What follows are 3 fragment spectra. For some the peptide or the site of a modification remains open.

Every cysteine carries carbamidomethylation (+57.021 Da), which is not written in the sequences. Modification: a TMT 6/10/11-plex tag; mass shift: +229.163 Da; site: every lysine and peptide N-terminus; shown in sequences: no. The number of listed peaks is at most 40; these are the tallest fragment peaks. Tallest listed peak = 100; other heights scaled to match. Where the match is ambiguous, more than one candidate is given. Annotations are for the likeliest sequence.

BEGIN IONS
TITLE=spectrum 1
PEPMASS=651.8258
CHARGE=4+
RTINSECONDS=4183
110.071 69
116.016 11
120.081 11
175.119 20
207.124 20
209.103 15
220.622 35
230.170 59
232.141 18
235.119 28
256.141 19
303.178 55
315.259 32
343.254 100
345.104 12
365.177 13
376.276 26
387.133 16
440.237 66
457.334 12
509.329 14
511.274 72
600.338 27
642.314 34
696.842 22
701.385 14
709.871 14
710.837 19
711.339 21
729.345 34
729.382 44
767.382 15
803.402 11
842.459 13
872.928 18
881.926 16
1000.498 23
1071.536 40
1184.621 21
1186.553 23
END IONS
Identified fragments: [(175.119, "y1 +R"), (232.141, "y2 +G"), (303.178, "y3 +A"), (440.237, "y4 +H"), (220.622, "y4 2+"), (511.274, "y5 +A"), (256.141, "y5 2+"), (642.314, "y6 +M"), (729.345, "y7 +S"), (365.177, "y7 2+"), (1000.498, "y10 +GTL"), (1184.621, "y12 +LA"), (709.871, "y14 2+ +PH"), (343.254, "b1 +I"), (600.338, "b3 +PC"), (729.382, "b4 +E"), (842.459, "b5 +I"), (1071.536, "b7 +ND"), (1186.553, "b8 +N(deam)"), (710.837, "b10 2+ +PH"), (767.382, "b11 2+ +L"), (711.339, "y7-H2O"), (872.928, "b14-H2O 2+"), (315.259, "a1"), (701.385, "a4"), (207.124, "int(PH-CO)"), (209.103, "int(AH)"), (235.119, "int(PH)"), (345.104, "int(NDN(deam))"), (387.133, "int(PCE)"), (110.071, "imm(H)"), (230.170, "cleaved tag")]
Top candidate: IPCEINDN(deam)PHLAGTLSMAHAGR (65%) or IPCEIN(deam)DNPHLAGTLSMAHAGR (35%)
These differ only in where the modification sits.
Taxon: Synechococcus elongatus

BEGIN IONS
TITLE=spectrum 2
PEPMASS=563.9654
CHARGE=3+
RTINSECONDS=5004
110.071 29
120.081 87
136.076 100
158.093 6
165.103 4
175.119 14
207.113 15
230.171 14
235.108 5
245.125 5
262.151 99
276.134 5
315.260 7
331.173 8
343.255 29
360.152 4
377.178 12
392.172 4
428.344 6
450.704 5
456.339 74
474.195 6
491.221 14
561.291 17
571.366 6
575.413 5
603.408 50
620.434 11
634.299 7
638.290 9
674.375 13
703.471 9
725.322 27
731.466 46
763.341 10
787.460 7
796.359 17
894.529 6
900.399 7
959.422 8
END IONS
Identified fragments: [(175.119, "y1 +R"), (262.151, "y2 +S"), (377.178, "y3 +N(deam)"), (491.221, "y4 +N"), (638.290, "y5 +F"), (725.322, "y6 +S"), (796.359, "y7 +A"), (959.422, "y8 +Y"), (343.255, "b1 +L"), (456.339, "b2 +I"), (603.408, "b3 +F"), (731.466, "b4 +Q"), (894.529, "b5 +Y"), (158.093, "y1-NH3"), (245.125, "y2-NH3"), (360.152, "y3-NH3"), (474.195, "y4-NH3"), (315.260, "a1"), (428.344, "a2"), (575.413, "a3"), (703.471, "a4"), (207.113, "int(YA-CO)"), (235.108, "int(YA)"), (276.134, "int(FQ)"), (120.081, "imm(F)"), (136.076, "imm(Y)"), (230.171, "cleaved tag")]
Top candidate: LIFQYASFNN(deam)SR (99%)
Modifications: deamidation on N10 | Molecular formula: C75[13C]4H117N18[15N]O22 | Precursor mass error: +1.1 ppm | Bonds covered: 11 of 11 | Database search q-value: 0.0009 | Order taken from the database: none

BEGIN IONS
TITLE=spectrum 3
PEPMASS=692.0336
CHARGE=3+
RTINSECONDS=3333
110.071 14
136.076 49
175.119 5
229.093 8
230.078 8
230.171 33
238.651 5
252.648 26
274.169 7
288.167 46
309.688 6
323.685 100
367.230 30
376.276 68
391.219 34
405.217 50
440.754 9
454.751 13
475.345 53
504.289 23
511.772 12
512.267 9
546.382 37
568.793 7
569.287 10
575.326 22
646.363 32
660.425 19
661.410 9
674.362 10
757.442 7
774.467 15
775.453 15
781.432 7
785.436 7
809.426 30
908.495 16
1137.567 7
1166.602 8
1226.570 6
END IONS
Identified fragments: [(376.276, "y1 +K"), (475.345, "y2 +V"), (546.382, "y3 +A"), (660.425, "y4 +N"), (774.467, "y5 +N"), (1166.602, "y8 +NN(deam)Y"), (367.230, "b1 +H"), (504.289, "b2 +H"), (252.648, "b2 2+"), (575.326, "b3 +A"), (288.167, "b3 2+"), (646.363, "b4 +A"), (323.685, "b4 2+"), (809.426, "b5 +Y"), (405.217, "b5 2+"), (908.495, "b6 +V"), (454.751, "b6 2+"), (511.772, "b7 2+ +N"), (1137.567, "b8 +N(deam)"), (569.287, "b8 2+"), (757.442, "y5-NH3"), (781.432, "a5"), (229.093, "int(NN)"), (230.078, "int(NN(deam))"), (110.071, "imm(H)"), (136.076, "imm(Y)"), (230.171, "cleaved tag"), (512.267, "b7 2+ isotope")]
Top candidate: HHAAYVNN(deam)YNNAVK (55%) or HHAAYVN(deam)NYNNAVK (25%) or HHAAYVNNYNN(deam)AVK (10%) or HHAAYVNNYN(deam)NAVK (5%)
These differ only in where the modification sits.
Taxon: Synechococcus elongatus

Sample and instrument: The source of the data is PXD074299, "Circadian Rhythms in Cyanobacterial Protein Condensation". Organism(s): Synechococcus elongatus PCC 7942 = FACHB-805. Digestion: trypsin. The spectra come from Orbitrap Fusion Lumos, and fragmentation was by HCD.